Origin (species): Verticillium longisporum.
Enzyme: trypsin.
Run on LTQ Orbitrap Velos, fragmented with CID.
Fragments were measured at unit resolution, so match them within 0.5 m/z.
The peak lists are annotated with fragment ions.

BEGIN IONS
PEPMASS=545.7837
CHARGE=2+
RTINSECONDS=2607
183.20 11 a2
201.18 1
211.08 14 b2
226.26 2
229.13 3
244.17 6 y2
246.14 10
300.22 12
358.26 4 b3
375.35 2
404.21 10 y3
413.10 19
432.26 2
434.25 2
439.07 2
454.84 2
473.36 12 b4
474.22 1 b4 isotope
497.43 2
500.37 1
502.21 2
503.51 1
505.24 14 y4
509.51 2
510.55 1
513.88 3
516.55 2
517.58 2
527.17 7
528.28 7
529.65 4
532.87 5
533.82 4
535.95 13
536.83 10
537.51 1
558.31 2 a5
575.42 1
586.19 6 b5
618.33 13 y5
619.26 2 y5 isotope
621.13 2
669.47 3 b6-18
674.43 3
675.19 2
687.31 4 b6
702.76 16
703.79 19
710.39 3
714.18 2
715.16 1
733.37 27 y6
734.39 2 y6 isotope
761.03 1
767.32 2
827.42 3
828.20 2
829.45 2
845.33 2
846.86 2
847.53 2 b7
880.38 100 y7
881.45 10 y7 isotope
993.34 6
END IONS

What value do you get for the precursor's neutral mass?
Computed: 1089.553 Da. Method: (m/z − 1.00728) × 2.

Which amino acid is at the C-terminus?
Lysine, written K.

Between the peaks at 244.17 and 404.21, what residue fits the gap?
Between the peaks lies a gap of 160.04, matching cysteine (C) with carbamidomethylation, for which the residue mass is 160.03.

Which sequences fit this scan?
PLFDLTC[Carbamidomethyl]PK (prob. 0.99)

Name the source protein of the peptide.
Glucan endo-1 like protein (HYQ45_010519, A0A8I2ZG14), residues 306 to 314; it is shared, with other genes numbering 1.